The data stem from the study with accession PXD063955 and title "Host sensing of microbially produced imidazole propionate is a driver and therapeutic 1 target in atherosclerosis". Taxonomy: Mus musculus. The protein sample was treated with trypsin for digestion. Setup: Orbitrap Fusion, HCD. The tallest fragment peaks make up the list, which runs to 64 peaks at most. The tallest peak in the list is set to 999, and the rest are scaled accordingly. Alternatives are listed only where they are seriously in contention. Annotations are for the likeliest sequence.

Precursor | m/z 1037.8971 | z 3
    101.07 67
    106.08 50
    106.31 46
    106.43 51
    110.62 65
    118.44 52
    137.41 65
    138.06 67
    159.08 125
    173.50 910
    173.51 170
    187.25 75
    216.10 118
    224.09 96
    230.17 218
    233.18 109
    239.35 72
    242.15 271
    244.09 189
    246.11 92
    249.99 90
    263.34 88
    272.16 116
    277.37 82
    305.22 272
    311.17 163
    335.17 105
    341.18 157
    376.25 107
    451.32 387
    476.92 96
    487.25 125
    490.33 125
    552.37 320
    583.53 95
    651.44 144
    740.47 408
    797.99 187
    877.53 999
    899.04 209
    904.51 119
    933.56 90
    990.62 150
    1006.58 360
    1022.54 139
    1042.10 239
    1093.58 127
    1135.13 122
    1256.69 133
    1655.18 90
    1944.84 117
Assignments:
- 451.32: y1 +K(tmtpro)
- 552.37: y2 +T
- 651.44: y3 +V
- 877.53: y5 +PE
- 990.62: y6 +L
- 740.47: y8++ +GK(tmtpro)
- 797.99: y9++ +D
- 899.04: y11++ +TT
- 1006.58: y13++ +SQ
- 1042.10: y14++ +A
- 1256.69: y17++ +NEW
- 159.08: b2 +SA
- 272.16: b3 +L
- 487.25: b5 +QS
- 216.10: int QS
- 242.15: int LQ
- 244.09: int NE
- 490.33: int GK(tmtpro)
- 101.07: imm(Q)
- 305.22: intact tag
Best match: SALQSINEWASQTTDGK(tmtpro)LPEVTK(tmtpro)
Estimated probability: 99%
Modifications: a TMTpro tag on K17 and a TMTpro tag on K23 | Precursor mass error: -1.6 ppm | Share of listed intensity explained: 56% | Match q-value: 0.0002 | Measured neutral mass: 3110.669 Da | Residues the ladder does not order: S1-A2, Q4-S5, N7-W9, S11-Q12, G16-K17, P19-E20